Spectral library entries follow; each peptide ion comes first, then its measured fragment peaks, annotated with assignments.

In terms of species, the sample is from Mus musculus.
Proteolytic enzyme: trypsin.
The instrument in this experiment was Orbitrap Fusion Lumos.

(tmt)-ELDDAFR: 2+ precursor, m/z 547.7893
-----
120.081 57 (imm. F)
136.076 16
143.118 12
157.109 3 (y1-H2O)
158.093 22 (y1-NH3)
173.150 2
175.119 74 (y1)
176.160 3
186.153 3
188.160 4
190.098 11
191.118 10 (int. AF-CO)
198.124 4
213.087 5
217.134 6
219.113 6 (int. AF)
229.119 2 (int. LD)
230.171 43 (whole tag)
240.135 2
245.129 2
248.181 3
284.161 2
285.156 17
302.099 4 (int. DDA)
305.162 16 (y2-NH3)
312.156 4
322.188 5 (y2)
331.219 12 (a1)
334.140 4 (int. DAF)
344.146 6 (int. LDD)
358.188 4
359.214 26 (b1)
360.156 2
376.199 5 (y3-NH3)
376.277 12
384.225 14
393.225 71 (y3)
404.226 3
415.183 3 (int. LDDA)
429.267 2
433.298 3
444.303 3 (a2)
472.298 11 (b2)
490.319 4
491.226 3 (y4-NH3)
508.252 35 (y4)
515.340 2
587.325 31 (b3)
618.378 6
623.279 6 (y5)
630.368 7
702.352 100 (b4)
721.373 2
736.364 16 (y6)
745.394 6 (a5)
773.389 35 (b5)
865.407 4
892.463 4
919.417 5
920.422 6
922.427 5
936.443 12
937.443 22
939.452 16
-----
Match probability: 0.99

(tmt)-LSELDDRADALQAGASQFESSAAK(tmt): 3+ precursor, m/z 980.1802
-----
120.081 13 (imm. F)
169.134 7
173.150 8
183.150 15
186.153 6
188.160 9
197.129 7
211.145 8
216.098 6 (int. GAS)
230.171 100 (whole tag)
248.181 7
301.244 6
310.214 6
315.260 15 (a1)
329.240 11
343.198 10
343.255 13 (b1)
376.277 39 (y1)
400.277 13
446.741 18
447.242 20
447.314 24 (y2)
458.200 7 (int. DDRA)
495.267 9
518.352 11 (y3)
530.805 8
531.305 16
531.336 7 (a3)
539.341 10
544.802 12
545.303 20
559.331 15 (b3)
601.346 8
602.347 9
604.316 7
605.383 13 (y4)
622.821 20 (b9^2)
626.374 11
649.826 8 (b10-NH3^2)
672.415 12 (b4)
692.417 17 (y5)
755.416 25
778.380 7
778.911 6 (b12^2)
779.412 13
787.442 24 (b5)
821.459 9 (y6)
842.939 9 (b14^2)
864.477 6
865.479 7
891.463 6
892.475 11
893.478 22
902.468 13 (b6)
921.975 6 (b16^2)
930.991 6
968.527 9 (y7)
986.508 6
1006.491 21
1019.535 6
1077.046 5
1084.512 7
1244.634 11 (b9)
1392.715 6
-----
Match probability: 0.99

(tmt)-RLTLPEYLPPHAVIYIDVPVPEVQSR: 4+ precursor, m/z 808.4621
-----
136.076 17 (imm. Y)
169.134 19 (int. VP-CO)
173.092 4
175.119 7 (y1)
197.128 10 (int. VP)
199.108 6 (int. PE-CO)
227.103 15 (int. PE)
230.170 11 (whole tag)
248.181 5
249.160 4
284.124 5
304.177 6
326.171 7 (int. VPE)
332.172 5 (int. PPH)
358.190 4 (y6^2)
364.114 4
399.151 5
403.209 9 (int. PPHA)
405.914 5
438.266 6
438.601 7
454.230 5 (int. PEVQ)
470.295 20 (b6^2)
473.329 5
489.278 15 (y4)
501.975 5
502.277 5 (int. PPHAV)
506.972 9
507.306 14
516.303 20 (b11^3)
516.638 34 (b11^3 M+1)
537.830 8
539.983 15 (b12^3)
540.317 16 (b12^3 M+1)
551.827 43 (b7^2)
573.340 9
594.372 6
608.369 100 (b8^2)
656.896 11 (b9^2)
657.398 15 (b9^2 M+1)
675.909 6
698.347 7 (y6-NH3)
705.924 7
715.374 30 (y6)
744.439 10
759.953 6
773.952 6 (b11^2)
774.453 9 (b11^2 M+1)
794.474 5
814.443 5 (y7)
859.004 4 (b13^2)
859.505 7 (b13^2 M+1)
892.034 6
911.496 41 (y8)
916.549 4
939.583 11 (b6)
1010.564 11 (y9)
1102.647 10 (b7)
1125.591 6 (y10)
1187.735 10 (a8)
1188.739 13 (a8 M+1)
1215.730 13 (b8)
1216.733 15 (b8 M+1)
1402.744 5
-----
Match probability: 0.99

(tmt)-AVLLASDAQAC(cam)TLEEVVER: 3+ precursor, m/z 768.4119
-----
133.043 6 (imm. C(cam))
141.066 5 (int. AS-H2O)
155.082 4
158.093 5 (y1-NH3)
159.077 6 (int. AS)
175.119 37 (y1)
187.072 5 (int. DA)
187.144 6 (int. TL-CO)
197.129 6 (int. TL-H2O)
200.103 9 (int. AQ)
201.123 4 (int. EV-CO)
203.067 7 (int. SD)
215.139 4 (int. TL)
229.118 6 (int. EV)
230.171 15 (whole tag)
234.091 4
242.114 4
243.134 4 (int. LE)
244.076 4
256.093 11 (int. ASD-H2O)
259.093 6 (int. EE)
269.125 3
273.213 4 (a1)
274.104 9 (int. ASD)
287.135 7 (y2-NH3)
301.208 18 (b1)
304.162 12 (y2)
313.726 9
349.245 18
358.162 5 (int. EEV)
372.177 6 (int. LEE)
372.282 6 (a2)
376.276 6
392.762 4
400.276 41 (b2)
403.231 12 (y3)
441.268 6
473.224 4 (int. TLEE)
485.366 8 (a3)
502.299 15 (y4)
513.360 100 (b3)
585.844 3
588.267 3
598.450 4 (a4)
626.445 96 (b4)
631.342 19 (y5)
697.482 43 (b5)
742.374 5 (y6-H2O)
760.384 22 (y6)
766.501 4 (b6-H2O)
784.514 8 (b6)
873.468 18 (y7)
899.540 43 (b7)
970.578 13 (b8)
974.516 18 (y8)
1025.524 4
1098.634 5 (b9)
1117.529 3 (y9-NH3)
1134.546 21 (y9)
1205.583 15 (y10)
1206.587 16 (y10 M+1)
1317.624 4
1333.644 3 (y11)
1334.648 4 (y11 M+1)
-----
Match probability: 0.99